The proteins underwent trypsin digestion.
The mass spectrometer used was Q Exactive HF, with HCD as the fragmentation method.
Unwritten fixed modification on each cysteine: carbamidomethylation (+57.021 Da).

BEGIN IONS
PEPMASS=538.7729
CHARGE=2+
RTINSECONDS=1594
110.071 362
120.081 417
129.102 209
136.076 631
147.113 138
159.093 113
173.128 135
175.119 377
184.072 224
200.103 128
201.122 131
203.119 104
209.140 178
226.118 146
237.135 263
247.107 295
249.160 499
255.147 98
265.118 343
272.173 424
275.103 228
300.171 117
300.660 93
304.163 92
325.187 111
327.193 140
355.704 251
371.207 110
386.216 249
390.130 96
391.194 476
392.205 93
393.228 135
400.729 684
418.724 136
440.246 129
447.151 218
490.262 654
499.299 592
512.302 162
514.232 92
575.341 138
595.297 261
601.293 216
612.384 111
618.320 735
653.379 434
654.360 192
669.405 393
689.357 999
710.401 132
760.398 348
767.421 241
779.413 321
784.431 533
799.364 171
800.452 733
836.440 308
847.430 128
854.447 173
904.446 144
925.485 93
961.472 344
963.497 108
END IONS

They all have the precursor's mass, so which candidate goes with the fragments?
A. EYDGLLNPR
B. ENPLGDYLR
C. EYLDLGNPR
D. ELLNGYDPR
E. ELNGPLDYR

A

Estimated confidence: confident, 99%
Matched peaks:
175.119,y1
272.173,y2
386.216,y3
499.299,y4
612.384,y5
669.405,y6
784.431,y7
255.147,y2-NH3
275.103,b2-H2O
390.130,b3-H2O
447.151,b4-H2O
265.118,a2
325.187,int. LNP
136.076,immonium Y
Likely also present: HVVGFLGGSAAQVSER, 3+, precursor 538.62. Ions: b2 237.135, y2 304.163, y3 391.194, b4 393.228, y4 490.262, y5 618.320, b6 653.379, y6 689.357, b7 710.401, y7 760.398, b8 767.421, y8 847.430, b9 854.447, y9 904.446, b10 925.485, y10 961.472